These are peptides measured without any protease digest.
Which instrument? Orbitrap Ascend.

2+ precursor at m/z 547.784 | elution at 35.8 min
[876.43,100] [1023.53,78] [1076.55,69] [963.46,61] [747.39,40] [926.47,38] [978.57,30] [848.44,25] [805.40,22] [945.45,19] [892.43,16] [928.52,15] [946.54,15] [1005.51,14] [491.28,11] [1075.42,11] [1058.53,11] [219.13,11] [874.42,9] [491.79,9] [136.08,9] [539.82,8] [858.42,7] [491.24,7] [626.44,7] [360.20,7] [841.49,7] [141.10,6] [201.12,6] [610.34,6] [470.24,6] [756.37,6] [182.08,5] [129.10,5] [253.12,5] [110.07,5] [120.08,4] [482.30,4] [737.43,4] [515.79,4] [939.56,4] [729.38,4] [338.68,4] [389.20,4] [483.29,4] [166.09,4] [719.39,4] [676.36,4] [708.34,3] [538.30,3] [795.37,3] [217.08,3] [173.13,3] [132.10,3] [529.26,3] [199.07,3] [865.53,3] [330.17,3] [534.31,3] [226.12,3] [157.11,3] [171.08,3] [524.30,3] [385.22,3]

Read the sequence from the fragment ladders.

In neutral form, the 2+ precursor at m/z 547.784 has a mass of 1093.553 Da.

y ladder, starting at 19.018 for water plus a proton, read from the C-terminus:
y1 132.10: +113.08 = L/I
y2 219.13: +87.03 = S
y(n) 756.37: +537.24 = a gap of unknown composition
y(n) 926.47: +170.10 = a gap (could be A + V, or G + L/I, in either order)
y(n) 1023.53: +97.06 = P
From the final y ion to the full peptide (MH+): 71.03 = A

b series from the N-terminal end, starting value H+ (1.007):
b(n) 226.12: +225.11 = a gap (could be P + Q, in either order)
b(n) 610.34: +384.22 = a gap of unknown composition
b(n) 747.39: +137.05 = H
b(n) 876.43: +129.04 = E
b(n) 963.46: +87.03 = S
The gap from the last b ion to the whole peptide (MH+, less water) is 113.09, which corresponds to L/I

Joining the ladders at b 226.12 and y 926.47: 57.02 = G
Joining the ladders at b 226.12 and y 756.37: 113.08 = L/I
Joining the ladders at b 610.34 and y 756.37: 271.14 = a gap (could be D + R, in either order)

Sequence with mass gaps: APGL<271.14>HESL. Each L may be isoleucine.

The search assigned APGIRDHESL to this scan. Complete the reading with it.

The gap of 271.14 is RD, calculated 271.128.
The whole peptide comes to 1093.552 Da, against 1093.553 measured.

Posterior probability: 0.99
Marked peaks:
110.07  Imm-H
132.10  y1
141.10  a2
199.07  int. ES-H2O
201.12  y2-H2O
217.08  int. ES
219.13  y2
226.12  b3
330.17  y3-H2O
610.34  b6
676.36  int. PGIRDH
719.39  a7
729.38  b7-H2O
747.39  b7
756.37  y6
848.44  a8
858.42  b8-H2O
876.43  b8
926.47  y8
945.45  b9-H2O
963.46  b9
1005.51  y9-H2O
1023.53  y9
Another precursor seems to contribute: DLRKKAESF, 2+, precursor 547.30. Ions: y1 166.09, y2 253.12, b3 385.22, b7 841.49, b8 928.52, y8 978.57